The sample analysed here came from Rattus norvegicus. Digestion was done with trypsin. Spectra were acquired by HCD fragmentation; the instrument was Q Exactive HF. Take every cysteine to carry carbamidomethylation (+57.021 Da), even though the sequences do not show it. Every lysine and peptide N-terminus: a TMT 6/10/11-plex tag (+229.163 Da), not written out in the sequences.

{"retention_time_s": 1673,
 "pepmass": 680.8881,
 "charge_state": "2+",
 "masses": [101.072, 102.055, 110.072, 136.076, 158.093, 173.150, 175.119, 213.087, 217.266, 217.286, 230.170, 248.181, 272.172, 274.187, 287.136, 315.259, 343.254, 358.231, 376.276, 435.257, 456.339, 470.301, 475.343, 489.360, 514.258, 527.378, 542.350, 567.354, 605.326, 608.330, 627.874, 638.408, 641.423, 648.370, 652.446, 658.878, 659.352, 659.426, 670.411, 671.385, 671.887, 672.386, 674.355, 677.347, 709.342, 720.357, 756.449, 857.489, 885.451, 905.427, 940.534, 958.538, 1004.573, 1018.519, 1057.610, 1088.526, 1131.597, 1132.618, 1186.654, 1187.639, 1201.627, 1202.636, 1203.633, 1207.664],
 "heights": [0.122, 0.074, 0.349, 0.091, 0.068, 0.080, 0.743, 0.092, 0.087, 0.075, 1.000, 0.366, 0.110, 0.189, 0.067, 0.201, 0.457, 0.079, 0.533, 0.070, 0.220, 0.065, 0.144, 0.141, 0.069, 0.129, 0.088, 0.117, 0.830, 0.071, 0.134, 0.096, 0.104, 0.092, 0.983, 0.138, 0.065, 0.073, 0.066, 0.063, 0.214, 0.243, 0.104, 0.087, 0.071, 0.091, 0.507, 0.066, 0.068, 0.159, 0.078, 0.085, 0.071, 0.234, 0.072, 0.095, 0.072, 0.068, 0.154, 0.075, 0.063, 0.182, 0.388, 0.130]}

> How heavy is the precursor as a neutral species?
1359.762 Da, obtained as 2 × (m/z − 1.00728).

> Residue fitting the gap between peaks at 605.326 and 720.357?
Taking the difference yields 115.031, in agreement with asparagine (N) with deamidation, residue mass 115.027.

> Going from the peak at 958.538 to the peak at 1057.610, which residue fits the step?
The step is 99.072; valine (V) has residue mass 99.068 and matches it.

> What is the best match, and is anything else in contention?
1. LIANN[Deamidated]TTVER (prob. 99%)

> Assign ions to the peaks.
175.119 [y1 +R], 605.326 [y5], 720.357 [y6 +N[Deamidated]], 905.427 [y8 +AN], 1018.519 [y9 +I], 343.254 [b1 +L], 456.339 [b2 +I], 527.378 [b3 +A], 641.423 [b4 +N], 756.449 [b5 +N[Deamidated]], 857.489 [b6 +T], 958.538 [b7 +T], 1057.610 [b8 +V], 1186.654 [b9 +E], 158.093 [y1-17], 287.136 [y2-17], 940.534 [b7-18], 315.259 [a1], 671.887 [precursor-18(2+)], 102.055 [imm. E], 230.170 [cleaved tag], 672.386 [precursor-18(2+) iso1]

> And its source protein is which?
Actin-like protein 6A (Actl6a, Q4KM87), residues 380 to 389 (shared; other genes: 1).